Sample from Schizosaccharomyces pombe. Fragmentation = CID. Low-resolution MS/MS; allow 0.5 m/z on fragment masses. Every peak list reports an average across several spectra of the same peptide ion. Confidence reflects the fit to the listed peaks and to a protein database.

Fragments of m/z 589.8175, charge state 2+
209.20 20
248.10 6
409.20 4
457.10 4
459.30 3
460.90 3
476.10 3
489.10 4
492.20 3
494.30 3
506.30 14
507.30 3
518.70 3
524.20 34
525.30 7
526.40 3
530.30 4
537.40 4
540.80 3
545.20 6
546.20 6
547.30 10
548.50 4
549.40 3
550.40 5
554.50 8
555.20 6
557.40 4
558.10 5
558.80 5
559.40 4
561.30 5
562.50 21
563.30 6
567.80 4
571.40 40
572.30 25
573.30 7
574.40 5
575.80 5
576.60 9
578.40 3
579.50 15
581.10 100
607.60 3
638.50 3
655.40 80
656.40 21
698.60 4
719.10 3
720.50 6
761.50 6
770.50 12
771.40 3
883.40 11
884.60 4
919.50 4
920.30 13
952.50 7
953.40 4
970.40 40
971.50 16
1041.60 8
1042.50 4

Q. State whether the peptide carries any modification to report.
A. No.

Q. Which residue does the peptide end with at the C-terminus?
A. Residue: arginine (R).

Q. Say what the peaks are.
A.
y(4): 459.30
y(6): 655.40
y(7): 770.50
y(8): 883.40
y(9): 970.40
y(10): 1041.60
b(2): 209.20
b(4): 409.20
b(5): 524.20
b(7): 720.50
y(9)-H2O: 952.50
b(5)-H2O: 506.30
precursor-H2O 2+: 581.10
b(5)-H2O isotope: 507.30
b(5) isotope: 525.30
y(6) isotope: 656.40
y(7) isotope: 771.40
y(8) isotope: 884.60
y(9)-H2O isotope: 953.40
y(9) isotope: 971.50
y(10) isotope: 1042.50

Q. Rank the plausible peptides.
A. HASLDPVLNGR (secure, 99%)